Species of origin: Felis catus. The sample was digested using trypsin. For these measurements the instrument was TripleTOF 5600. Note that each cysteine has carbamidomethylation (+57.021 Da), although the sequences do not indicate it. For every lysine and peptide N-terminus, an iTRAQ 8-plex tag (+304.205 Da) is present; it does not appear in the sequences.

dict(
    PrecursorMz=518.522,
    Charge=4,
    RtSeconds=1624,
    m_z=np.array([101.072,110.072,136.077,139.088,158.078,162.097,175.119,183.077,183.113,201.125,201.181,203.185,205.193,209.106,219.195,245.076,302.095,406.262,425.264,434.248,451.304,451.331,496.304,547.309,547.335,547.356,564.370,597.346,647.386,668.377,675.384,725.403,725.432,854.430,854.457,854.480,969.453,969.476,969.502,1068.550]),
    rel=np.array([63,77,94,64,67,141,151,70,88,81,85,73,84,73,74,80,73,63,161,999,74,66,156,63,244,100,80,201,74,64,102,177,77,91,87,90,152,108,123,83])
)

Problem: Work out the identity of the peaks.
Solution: immonium Q = 101.072 | immonium H = 110.072 | y1+ = 175.119 | int DE = 245.076 | a1+ = 406.262 | y3+ = 425.264 | b1+ = 434.248 | y4+ = 496.304 | b2+ = 547.335 | y5+ = 597.346 | y6+ = 668.377 | y7+ = 725.403 | y8+ = 854.457 | y9+ = 969.476 | y10+ = 1068.550

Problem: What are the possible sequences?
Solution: ELQAQEVDEGATAHLR
ID confidence: secure

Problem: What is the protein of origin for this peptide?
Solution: Non-specific serine/threonine protein kinase (TMEM132A, A0ABI7ZWD4), residues 4518 to 4533.

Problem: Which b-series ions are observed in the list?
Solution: b1 and b2.

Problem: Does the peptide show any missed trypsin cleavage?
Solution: Missed cleavages: none.